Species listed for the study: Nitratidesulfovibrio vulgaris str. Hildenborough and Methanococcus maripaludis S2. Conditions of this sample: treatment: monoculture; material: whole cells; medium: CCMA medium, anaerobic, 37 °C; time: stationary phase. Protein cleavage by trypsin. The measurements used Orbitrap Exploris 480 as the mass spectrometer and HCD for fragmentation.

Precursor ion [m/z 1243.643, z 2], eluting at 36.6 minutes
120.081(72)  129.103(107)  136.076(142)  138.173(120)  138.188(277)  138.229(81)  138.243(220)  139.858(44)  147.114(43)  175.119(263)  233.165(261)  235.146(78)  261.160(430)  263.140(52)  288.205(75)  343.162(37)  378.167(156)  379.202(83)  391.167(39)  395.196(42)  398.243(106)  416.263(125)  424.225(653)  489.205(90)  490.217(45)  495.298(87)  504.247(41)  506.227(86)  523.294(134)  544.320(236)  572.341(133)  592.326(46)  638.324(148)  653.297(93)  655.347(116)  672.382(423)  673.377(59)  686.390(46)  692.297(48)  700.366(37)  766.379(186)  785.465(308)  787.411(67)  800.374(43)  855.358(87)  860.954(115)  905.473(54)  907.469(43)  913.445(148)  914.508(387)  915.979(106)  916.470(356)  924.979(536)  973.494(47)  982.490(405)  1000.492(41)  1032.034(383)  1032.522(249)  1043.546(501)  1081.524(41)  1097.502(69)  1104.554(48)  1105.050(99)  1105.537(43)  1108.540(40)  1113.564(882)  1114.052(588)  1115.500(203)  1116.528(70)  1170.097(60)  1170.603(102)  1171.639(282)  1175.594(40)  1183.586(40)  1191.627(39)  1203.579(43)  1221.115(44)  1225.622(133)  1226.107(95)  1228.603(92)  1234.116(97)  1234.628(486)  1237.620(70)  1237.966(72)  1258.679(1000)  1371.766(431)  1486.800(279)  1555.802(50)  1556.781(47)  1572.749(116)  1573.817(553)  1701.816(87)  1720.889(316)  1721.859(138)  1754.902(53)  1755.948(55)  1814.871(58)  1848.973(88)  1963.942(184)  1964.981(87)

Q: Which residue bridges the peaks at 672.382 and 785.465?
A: Difference 113.083, in line with leucine or isoleucine (L/I) (residue mass 113.084).

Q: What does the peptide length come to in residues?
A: Its length is 20 residues.

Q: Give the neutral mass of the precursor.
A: 2485.271 Da, the result of (m/z minus 1.00728) times 2.

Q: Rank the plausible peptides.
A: FIYVDQFSDISKEEIQQQLR (firm)

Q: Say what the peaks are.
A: y1 at 175.119, y2 at 288.205, y3 at 416.263, y4 at 544.320, y5 at 672.382, y6 at 785.465, y7 at 914.508, y8 at 1043.546, y9 at 1171.639, y10 at 1258.679, y11 at 1371.766, y11(2+) at 686.390, y12 at 1486.800, y13 at 1573.817, y13(2+) at 787.411, y14 at 1720.889, y14(2+) at 860.954, y15 at 1848.973, y15(2+) at 924.979, y16 at 1963.942, y16(2+) at 982.490, y17(2+) at 1032.034, y18(2+) at 1113.564, y19(2+) at 1170.097, b2 at 261.160, b3 at 424.225, b4 at 523.294, b5 at 638.324, b6 at 766.379, b7 at 913.445, b8 at 1000.492, b9 at 1115.500, b10 at 1228.603, b13 at 1572.749, b14 at 1701.816, b15 at 1814.871, y5-NH3 at 655.347, y13-H2O at 1555.802, y13-NH3 at 1556.781, y15-H2O(2+) at 915.979, y15-NH3(2+) at 916.470, y16-H2O(2+) at 973.494, y18-H2O(2+) at 1104.554, y18-NH3(2+) at 1105.050, b9-H2O at 1097.502, a2 at 233.165, a4 at 495.298, precursor-H2O(2+) at 1234.628, int YV-CO at 235.146, int YV at 263.140, int VDQ at 343.162, int YVD at 378.167, int YVDQ at 506.227, immonium F at 120.081, immonium Y at 136.076, y19(2+) M+1 at 1170.603

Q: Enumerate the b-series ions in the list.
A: b2, b3, b4, b5, b6, b7, b8, b9, b10, b13, b14 and b15.

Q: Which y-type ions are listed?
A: y1, y2, y3, y4, y5, y6, y7, y8, y9, y10, y11, y12, y13, y14, y15, y16, y17, y18 and y19.